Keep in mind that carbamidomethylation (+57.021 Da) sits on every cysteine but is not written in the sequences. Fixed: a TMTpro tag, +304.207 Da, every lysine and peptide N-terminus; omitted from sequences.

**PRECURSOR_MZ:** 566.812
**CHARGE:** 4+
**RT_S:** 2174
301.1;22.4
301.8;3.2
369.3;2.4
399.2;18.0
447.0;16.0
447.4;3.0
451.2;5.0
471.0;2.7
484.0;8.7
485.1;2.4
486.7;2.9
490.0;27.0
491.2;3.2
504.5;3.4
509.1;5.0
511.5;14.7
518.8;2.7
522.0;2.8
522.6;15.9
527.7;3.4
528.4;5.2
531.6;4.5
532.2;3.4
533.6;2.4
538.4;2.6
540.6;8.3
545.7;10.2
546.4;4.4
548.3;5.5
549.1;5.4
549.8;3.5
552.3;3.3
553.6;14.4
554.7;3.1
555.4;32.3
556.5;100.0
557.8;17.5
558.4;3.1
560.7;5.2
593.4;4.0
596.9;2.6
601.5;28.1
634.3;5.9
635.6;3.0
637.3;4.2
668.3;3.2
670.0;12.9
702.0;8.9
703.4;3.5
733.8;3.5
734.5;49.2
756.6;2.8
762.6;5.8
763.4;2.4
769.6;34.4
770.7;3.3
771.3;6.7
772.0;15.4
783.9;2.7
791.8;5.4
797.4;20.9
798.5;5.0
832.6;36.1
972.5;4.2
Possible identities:
1. KGGGGTGSGAEPVPGASNR - 99%
PTMs: only the fixed ones
Molecular formula: C82[13C]14H160N26[15N]4O32
Share of listed intensity explained: 31%
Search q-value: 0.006
From protein: Protein unc-119 homolog A (Unc119, Q9Z2R6)
Location: 5-23
Order not shown by the fragments: K1-S8, G9-E11, P12-V13, P14-G15, A16-R19
Marked peaks:
- y6++, 301.1
- y8++, 399.2
- y4+, 447.0
- y11++, 527.7
- y6+, 601.5
- b10++ or y15-H2O++, 670.0
- b11++, 734.5
- y8+, 797.4
- y8+ isotope, 798.5
- b13++, 832.6

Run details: Organism of origin: Mus musculus. The sample: material: retina; mixed conditions: nine mouse strains at 4, 12 and 18 months, both sexes, plus pooled carrier channel. The digestion used trypsin. The instrument was Orbitrap Eclipse, and the fragmentation method was CID. Fragments were measured at unit resolution, so match them within 0.5 m/z.